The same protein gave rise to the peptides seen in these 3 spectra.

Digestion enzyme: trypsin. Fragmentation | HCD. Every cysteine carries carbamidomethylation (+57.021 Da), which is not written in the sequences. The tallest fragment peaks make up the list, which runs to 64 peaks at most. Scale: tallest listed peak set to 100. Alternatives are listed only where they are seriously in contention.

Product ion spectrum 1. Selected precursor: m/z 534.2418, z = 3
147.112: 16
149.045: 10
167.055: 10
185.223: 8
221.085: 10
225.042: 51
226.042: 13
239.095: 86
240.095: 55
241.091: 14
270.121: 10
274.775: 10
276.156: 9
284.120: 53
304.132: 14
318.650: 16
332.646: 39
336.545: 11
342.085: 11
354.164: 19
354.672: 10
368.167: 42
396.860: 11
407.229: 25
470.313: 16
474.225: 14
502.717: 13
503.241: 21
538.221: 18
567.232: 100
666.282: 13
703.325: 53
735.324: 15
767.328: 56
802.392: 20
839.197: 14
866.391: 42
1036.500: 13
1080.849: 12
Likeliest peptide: M(ox)PAHNPAVTQM(ox)DEK, 0.99
Peak assignments: 567.232 (b5), 767.328 (y6), 284.120 (b5(2+)), 703.325 (y6-64), 866.391 (y7), 368.167 (b7(2+)), 332.646 (b6(2+)), 802.392 (y7-64), 538.221 (y4), 147.112 (y1), 735.324 (b7), 666.282 (y5), 276.156 (y2)

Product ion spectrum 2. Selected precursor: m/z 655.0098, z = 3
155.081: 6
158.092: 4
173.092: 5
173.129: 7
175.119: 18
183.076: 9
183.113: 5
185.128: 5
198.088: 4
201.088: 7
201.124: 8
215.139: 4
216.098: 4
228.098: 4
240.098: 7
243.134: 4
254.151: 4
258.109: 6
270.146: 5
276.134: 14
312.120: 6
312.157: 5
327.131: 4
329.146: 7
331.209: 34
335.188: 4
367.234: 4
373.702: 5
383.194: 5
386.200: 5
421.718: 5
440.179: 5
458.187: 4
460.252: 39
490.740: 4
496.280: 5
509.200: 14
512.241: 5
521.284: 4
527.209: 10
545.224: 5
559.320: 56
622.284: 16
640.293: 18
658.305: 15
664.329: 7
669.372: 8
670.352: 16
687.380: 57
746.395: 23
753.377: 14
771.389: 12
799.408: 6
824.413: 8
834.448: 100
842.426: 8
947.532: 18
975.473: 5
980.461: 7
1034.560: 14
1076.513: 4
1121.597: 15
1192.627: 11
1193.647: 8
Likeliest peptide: EAEQSILASSLFQVEGVR, 0.99
Peak assignments: 834.448 (y7), 687.380 (y6), 559.320 (y5), 460.252 (y4), 331.209 (y3), 640.293 (b6-18), 947.532 (y8), 175.119 (y1), 670.352 (y6-17), 658.305 (b6), 1121.597 (y10), 1034.560 (y9), 276.134 (internal FQ), 753.377 (b7-18), 771.389 (b7), 1192.627 (y11), 527.209 (b5-18), 183.076 (b2-18), 842.426 (b8), 824.413 (b8-18), 669.372 (y6-18), 201.124 (internal SI), 201.088 (b2), 240.098 (internal EQ-18), 173.129 (internal SI-28), 329.146 (internal AEQ), 312.120 (b3-18), 258.109 (internal EQ), 545.224 (b5), 440.179 (b4-18), 185.128 (internal LA), 173.092 (a2), 183.113 (internal SI-18), 335.188 (y6-18(2+)), 158.092 (y1-17), 458.187 (b4), 216.098 (internal QS), 198.088 (internal QS-18)

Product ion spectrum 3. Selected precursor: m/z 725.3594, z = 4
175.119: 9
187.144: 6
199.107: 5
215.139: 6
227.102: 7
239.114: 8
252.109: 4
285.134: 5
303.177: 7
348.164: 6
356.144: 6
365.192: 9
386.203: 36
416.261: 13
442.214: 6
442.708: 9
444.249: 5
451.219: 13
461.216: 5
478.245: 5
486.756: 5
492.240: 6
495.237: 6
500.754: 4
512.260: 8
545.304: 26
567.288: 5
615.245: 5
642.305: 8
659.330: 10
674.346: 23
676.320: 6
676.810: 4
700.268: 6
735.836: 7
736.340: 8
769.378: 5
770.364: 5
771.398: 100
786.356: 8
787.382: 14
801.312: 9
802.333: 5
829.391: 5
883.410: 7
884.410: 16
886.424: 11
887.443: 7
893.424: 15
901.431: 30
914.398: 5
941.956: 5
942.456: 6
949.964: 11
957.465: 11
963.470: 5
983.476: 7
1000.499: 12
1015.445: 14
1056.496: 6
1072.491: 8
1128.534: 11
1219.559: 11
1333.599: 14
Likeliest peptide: QVHFFQNVITITHNFDADPEEIQR, 0.99
Peak assignments: 771.398 (y6), 386.203 (y6(2+)), 901.431 (b7), 545.304 (y4), 674.346 (y5), 884.410 (b7-17), 893.424 (y15(2+)), 787.382 (b6), 1333.599 (y11), 416.261 (y3), 451.219 (b7(2+)), 1000.499 (b8), 957.465 (y8), 886.424 (y7), 1219.559 (y10), 949.964 (y16(2+)), 659.330 (b5), 175.119 (y1), 442.708 (b7-17(2+)), 365.192 (b3), 239.114 (internal TH), 786.356 (y13(2+)), 1072.491 (y9), 642.305 (b5-17), 512.260 (b4), 736.340 (y12(2+)+i), 227.102 (internal PE), 983.476 (b8-17), 735.836 (y12(2+)), 303.177 (y2), 442.214 (b7-18(2+)), 348.164 (b3-17), 356.144 (internal PEE), 495.237 (b4-17), 187.144 (internal IT-28), 215.139 (internal IT), 492.240 (b8-17(2+)), 199.107 (internal PE-28), 770.364 (b6-17), 769.378 (b6-18), 285.134 (internal HF), 500.754 (b8(2+)), 252.109 (internal HN)

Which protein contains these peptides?
Scaffold protein Nfu/NifU N-terminal domain-containing protein (B9G79_17365, A0A1Z3NCK2, Bdellovibrio bacteriovorus).

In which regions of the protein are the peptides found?
EAEQSILASSLFQVEGVR (40-57), QVHFFQNVITITHNFDADPEEIQR (58-81), MPAHNPAVTQMDEK (91-104).

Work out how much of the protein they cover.
In residues: 56 of 186, or 30%.